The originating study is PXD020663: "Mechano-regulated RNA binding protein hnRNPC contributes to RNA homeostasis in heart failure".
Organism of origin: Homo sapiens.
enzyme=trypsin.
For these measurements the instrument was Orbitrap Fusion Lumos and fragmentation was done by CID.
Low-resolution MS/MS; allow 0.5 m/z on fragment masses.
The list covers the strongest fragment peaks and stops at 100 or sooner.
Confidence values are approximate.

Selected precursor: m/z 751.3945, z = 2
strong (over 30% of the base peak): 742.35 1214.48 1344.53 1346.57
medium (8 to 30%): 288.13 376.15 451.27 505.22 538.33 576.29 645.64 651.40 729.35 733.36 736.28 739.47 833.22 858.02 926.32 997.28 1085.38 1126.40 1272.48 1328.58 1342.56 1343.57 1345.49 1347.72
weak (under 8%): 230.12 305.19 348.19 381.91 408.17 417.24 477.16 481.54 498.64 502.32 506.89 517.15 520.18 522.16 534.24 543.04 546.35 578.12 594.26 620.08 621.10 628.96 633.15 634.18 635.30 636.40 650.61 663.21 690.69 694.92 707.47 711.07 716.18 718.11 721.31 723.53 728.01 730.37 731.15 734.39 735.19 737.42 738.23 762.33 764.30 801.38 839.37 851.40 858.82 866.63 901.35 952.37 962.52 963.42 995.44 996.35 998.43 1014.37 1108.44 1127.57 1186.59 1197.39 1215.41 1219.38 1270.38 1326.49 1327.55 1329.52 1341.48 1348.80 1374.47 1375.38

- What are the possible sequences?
  [TMTpro]-AEASTSYAELR, very high

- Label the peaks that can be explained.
  288.13 (y2), 348.19 (a1), 376.15 (b1), 417.24 (y3), 477.16 (a2), 505.22 (b2), 576.29 (b3), 633.15 (y5-H2O), 634.18 (y5-NH3), 651.40 (y5), 663.21 (b4), 721.31 (y6-NH3), 736.28 (a5), 738.23 (y6), 742.35 (p-H2O^2), 764.30 (b5), 839.37 (y7), 851.40 (b6), 926.32 (y8), 996.35 (b7-H2O), 997.28 (y9), 998.43 (y9 13C), 1014.37 (b7), 1085.38 (b8), 1108.44 (y10-H2O), 1126.40 (y10), 1127.57 (y10 13C), 1214.48 (b9), 1215.41 (b9 13C), 1327.55 (b10)

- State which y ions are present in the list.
  y2, y3, y5, y6, y7, y8, y9 and y10.

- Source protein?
  Titin (TTN, Q8WZ42), residues 33096 to 33106.

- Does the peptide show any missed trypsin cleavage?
  No site was missed.